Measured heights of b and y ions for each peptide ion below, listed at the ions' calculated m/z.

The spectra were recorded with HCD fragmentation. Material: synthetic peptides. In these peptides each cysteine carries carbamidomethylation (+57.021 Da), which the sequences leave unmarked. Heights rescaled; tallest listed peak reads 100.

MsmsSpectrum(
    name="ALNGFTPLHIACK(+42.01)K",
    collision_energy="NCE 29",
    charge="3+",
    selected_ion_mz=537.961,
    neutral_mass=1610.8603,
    mz_values=[147.113, 185.128, 299.171, 317.218, 356.193, 399.718, 456.260, 477.249, 504.787, 548.286, 555.310, 628.845, 657.355, 661.370, 714.377, 770.919, 798.429, 911.513, 951.505, 1008.566, 1109.614],
    intensity_values=[5, 27, 4, 6, 2, 12, 2, 8, 51, 17, 43, 12, 50, 14, 100, 2, 15, 4, 2, 44, 11],
    annotation=["y1", "b2", "b3", "y2", "b4", "y6++", "y7++", "y3", "y8++", "y4", "y9++", "y10++", "y11++", "y5", "y12++", "y13++", "y6", "y7", "b9", "y8", "y9"]
)

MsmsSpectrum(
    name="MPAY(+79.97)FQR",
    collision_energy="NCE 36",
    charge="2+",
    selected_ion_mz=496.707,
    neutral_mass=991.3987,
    mz_values=[175.119, 229.101, 300.138, 303.178, 382.660, 431.186, 450.246, 693.276, 764.313, 861.365],
    intensity_values=[30, 2, 4, 6, 2, 79, 15, 44, 100, 65],
    annotation=["y1", "b2", "b3", "y2", "y5++", "y6++", "y3", "y4", "y5", "y6"]
)

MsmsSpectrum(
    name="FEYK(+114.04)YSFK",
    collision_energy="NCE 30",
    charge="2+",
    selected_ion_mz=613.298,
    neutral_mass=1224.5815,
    mz_values=[147.113, 277.118, 294.181, 381.213, 440.182, 475.243, 539.764, 544.277, 682.320, 786.414, 845.383, 949.478, 1078.520],
    intensity_values=[15, 49, 10, 16, 3, 19, 2, 39, 3, 30, 2, 100, 24],
    annotation=["y1", "b2", "y2", "y3", "b3", "y6++", "y7++", "y4", "b4", "y5", "b5", "y6", "y7"]
)

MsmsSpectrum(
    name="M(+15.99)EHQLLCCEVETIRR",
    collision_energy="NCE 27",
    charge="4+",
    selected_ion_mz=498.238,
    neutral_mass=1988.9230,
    mz_values=[175.119, 271.605, 273.180, 328.147, 337.701, 354.850, 384.689, 387.235, 408.194, 414.144, 445.888, 451.756, 464.704, 531.772, 542.203, 571.956, 611.787, 655.287, 668.329, 724.871, 768.371],
    intensity_values=[2, 2, 1, 7, 1, 3, 4, 8, 12, 1, 3, 14, 1, 52, 7, 2, 100, 27, 16, 1, 10],
    annotation=["y1", "b4++", "y4++", "b5++", "y5++", "y8+++", "b6++", "y6++", "y9+++", "b3", "y10+++", "y7++", "b7++", "y8++", "b4", "y13+++", "y9++", "b5", "y10++", "y11++", "b6"]
)